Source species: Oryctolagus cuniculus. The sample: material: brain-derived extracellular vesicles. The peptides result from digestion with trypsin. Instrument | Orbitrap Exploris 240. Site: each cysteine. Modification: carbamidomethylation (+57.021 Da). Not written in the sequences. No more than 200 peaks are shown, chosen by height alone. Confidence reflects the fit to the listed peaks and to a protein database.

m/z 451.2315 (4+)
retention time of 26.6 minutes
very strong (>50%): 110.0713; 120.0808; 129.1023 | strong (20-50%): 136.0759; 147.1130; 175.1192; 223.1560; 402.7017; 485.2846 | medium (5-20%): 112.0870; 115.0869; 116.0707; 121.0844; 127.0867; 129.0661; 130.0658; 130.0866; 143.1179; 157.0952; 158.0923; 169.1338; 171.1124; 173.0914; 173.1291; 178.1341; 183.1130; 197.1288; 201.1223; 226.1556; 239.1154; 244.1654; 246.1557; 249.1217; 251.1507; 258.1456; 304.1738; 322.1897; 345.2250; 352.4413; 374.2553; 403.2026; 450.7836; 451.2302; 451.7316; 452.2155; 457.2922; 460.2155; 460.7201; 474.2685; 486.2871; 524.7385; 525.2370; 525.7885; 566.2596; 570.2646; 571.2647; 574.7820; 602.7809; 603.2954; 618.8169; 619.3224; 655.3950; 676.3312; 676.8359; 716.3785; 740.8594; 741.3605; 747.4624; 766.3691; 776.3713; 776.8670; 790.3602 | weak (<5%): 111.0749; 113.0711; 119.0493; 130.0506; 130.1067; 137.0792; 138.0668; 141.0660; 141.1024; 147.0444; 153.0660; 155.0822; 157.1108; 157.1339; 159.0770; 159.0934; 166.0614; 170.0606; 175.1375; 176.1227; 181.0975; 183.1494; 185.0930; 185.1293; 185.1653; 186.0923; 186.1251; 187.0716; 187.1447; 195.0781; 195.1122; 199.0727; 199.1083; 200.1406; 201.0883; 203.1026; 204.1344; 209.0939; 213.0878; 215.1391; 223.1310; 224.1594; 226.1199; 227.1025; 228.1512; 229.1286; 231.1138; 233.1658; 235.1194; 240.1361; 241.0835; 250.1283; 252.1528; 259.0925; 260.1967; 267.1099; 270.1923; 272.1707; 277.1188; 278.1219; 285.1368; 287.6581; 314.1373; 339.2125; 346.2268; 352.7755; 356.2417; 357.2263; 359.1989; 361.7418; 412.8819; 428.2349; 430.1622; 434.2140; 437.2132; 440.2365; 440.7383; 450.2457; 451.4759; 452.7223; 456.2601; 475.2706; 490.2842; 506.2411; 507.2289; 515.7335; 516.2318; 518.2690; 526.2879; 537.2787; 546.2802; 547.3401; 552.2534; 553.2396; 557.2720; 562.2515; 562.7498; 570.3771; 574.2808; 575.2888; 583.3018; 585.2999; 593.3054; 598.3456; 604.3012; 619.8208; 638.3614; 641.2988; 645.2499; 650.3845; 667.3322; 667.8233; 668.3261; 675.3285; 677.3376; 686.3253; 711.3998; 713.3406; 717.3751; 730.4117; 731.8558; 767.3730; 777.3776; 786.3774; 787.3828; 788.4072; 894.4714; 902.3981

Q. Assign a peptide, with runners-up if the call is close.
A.
  RLSQIGVEN[Deamidated]TEENRR [0.99]

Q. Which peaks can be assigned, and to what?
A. 112.0870 = immonium R-17, 127.0867 = b2-17^2, 158.0923 = y1-17, 175.1192 = y1, 176.1227 = y1 iso1, 235.1194 = y5^3, 270.1923 = b2, 287.6581 = y4^2, 339.2125 = b3-18, 357.2263 = b3, 402.7017 = y6^2, 403.2026 = y6^2 iso1, 428.2349 = y3-17, 457.2922 = a4, 460.2155 = y7^2, 460.7201 = y7^2 iso1, 485.2846 = b4, 486.2871 = b4 iso1, 515.7335 = y8-18^2, 516.2318 = y8-18^2 iso1, 524.7385 = y8^2, 525.2370 = y8^2 iso1, 557.2720 = y4-17, 602.7809 = y10^2, 638.3614 = b6-17, 655.3950 = b6, 686.3253 = y5-17, 786.3774 = y6-18, 787.3828 = y6-18 iso1, 902.3981 = y7-17